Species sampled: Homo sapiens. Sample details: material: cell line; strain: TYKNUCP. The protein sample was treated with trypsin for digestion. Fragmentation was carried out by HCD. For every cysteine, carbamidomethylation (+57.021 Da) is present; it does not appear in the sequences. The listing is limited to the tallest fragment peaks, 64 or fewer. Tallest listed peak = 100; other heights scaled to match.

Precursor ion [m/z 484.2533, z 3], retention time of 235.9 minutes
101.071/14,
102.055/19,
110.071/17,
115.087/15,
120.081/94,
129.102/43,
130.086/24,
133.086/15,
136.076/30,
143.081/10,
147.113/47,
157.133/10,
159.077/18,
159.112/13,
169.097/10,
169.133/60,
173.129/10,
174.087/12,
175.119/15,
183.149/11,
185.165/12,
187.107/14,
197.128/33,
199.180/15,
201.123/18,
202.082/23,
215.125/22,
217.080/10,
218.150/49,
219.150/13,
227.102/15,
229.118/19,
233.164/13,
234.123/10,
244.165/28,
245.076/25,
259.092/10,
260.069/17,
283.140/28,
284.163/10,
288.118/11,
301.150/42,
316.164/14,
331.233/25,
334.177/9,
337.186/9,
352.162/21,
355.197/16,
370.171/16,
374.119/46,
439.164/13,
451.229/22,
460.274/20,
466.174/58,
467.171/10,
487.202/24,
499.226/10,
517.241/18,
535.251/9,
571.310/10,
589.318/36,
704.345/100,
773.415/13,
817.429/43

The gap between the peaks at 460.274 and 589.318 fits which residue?
The spacing comes out at 129.044. That corresponds to glutamate (E), residue mass 129.043.

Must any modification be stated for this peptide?
None.

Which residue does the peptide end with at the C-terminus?
The residue is lysine (K).

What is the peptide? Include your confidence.
* NSVFSVLDEEIAK 99%

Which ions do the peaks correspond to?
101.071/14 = ?,
102.055/19 = E immonium,
110.071/17 = ?,
115.087/15 = ?,
120.081/94 = F immonium,
129.102/43 = y1-H2O,
130.086/24 = y1-NH3,
133.086/15 = ?,
136.076/30 = ?,
143.081/10 = ?,
147.113/47 = y1,
157.133/10 = ?,
159.077/18 = ?,
159.112/13 = internal SV-CO,
169.097/10 = internal SV-H2O,
169.133/60 = ?,
173.129/10 = ?,
174.087/12 = a2,
175.119/15 = ?,
183.149/11 = ?,
185.165/12 = ?,
187.107/14 = internal SV,
197.128/33 = ?,
199.180/15 = ?,
201.123/18 = y2-NH3,
202.082/23 = b2,
215.125/22 = ?,
217.080/10 = internal DE-CO,
218.150/49 = y2,
219.150/13 = ?,
227.102/15 = ?,
229.118/19 = internal LD,
233.164/13 = ?,
234.123/10 = ?,
244.165/28 = ?,
245.076/25 = internal DE,
259.092/10 = internal EE,
260.069/17 = ?,
283.140/28 = b3-H2O,
284.163/10 = ?,
288.118/11 = ?,
301.150/42 = b3,
316.164/14 = internal SVF-H2O,
331.233/25 = y3,
334.177/9 = internal SVF,
337.186/9 = ?,
352.162/21 = ?,
355.197/16 = ?,
370.171/16 = ?,
374.119/46 = internal DEE,
439.164/13 = ?,
451.229/22 = ?,
460.274/20 = y4,
466.174/58 = ?,
467.171/10 = ?,
487.202/24 = internal LDEE,
499.226/10 = ?,
517.241/18 = b5-H2O,
535.251/9 = b5,
571.310/10 = y5-H2O,
589.318/36 = y5,
704.345/100 = y6,
773.415/13 = ?,
817.429/43 = y7

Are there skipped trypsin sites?
None.